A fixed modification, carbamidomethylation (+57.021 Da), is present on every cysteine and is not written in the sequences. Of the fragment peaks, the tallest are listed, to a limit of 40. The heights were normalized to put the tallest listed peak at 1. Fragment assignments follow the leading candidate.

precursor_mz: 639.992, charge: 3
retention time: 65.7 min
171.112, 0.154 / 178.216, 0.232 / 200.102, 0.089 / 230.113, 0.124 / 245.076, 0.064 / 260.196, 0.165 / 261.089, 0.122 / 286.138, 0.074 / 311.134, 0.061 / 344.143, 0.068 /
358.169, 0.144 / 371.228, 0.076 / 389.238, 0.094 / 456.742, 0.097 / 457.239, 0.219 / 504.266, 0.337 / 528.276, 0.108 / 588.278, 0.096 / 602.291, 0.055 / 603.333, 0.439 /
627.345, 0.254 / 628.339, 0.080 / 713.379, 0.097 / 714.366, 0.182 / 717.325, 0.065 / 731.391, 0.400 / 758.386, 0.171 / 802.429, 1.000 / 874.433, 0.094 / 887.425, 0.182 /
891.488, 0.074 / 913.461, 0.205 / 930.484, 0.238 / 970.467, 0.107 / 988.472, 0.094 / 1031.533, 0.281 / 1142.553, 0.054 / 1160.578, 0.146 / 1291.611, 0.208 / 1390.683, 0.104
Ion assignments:
y2 +LK	260.20
y3 +E	389.24
y4 +D	504.27
y5 +V	603.33
y6 +Q	731.39
y7 +A	802.43
y8 +Q	930.48
y9 +T	1031.53
y10 +E	1160.58
y11 +M	1291.61
y12 +V	1390.68
y14^2+ +DK[GG]	874.43
b2 +GL	171.11
b3 +D	286.14
b4 +K[GG]	528.28
b5 +V	627.35
b6 +M	758.39
b7 +E	887.43
b8 +T	988.47
y3-18	371.23
y6-18	713.38
y6-17	714.37
y8-17	913.46
y8-18^2+	456.74
y8-17^2+	457.24
y10-18	1142.55
b8-18	970.47
QA internal	200.10
TQ internal	230.11
DE internal	245.08
ME internal	261.09
VDE internal	344.14
DK[GG] internal	358.17
DK[GG]VM internal	588.28
K[GG]VME internal	602.29
Leading candidate: GLDK[GG]VMETQAQVDELK
ID confidence: high
Also possible: none
Mods: a diglycine remnant of ubiquitin on K4
Matched intensity: 93%
Cleavages seen: 13 of 15
Precursor neutral mass: 1916.954 Da

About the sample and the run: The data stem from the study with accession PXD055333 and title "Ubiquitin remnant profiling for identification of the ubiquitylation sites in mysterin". The biological source of the sample is Homo sapiens. The study maps ubiquitylation sites in the ubiquitin ligase mysterin by ubiquitin remnant (K-ε-GG) profiling. HEK293T cells transiently expressed FLAG-tagged wild-type mysterin or its RING finger, RZ finger, ATPase, or combined mutants, or an empty mock control, each in duplicate. The sample: strain: HEK293T; material: cells; extract: K-ε-GG ubiquitin remnant peptide enrichment. The protein sample was treated with trypsin for digestion. Fragmentation by HCD; spectra measured on Orbitrap Fusion Lumos.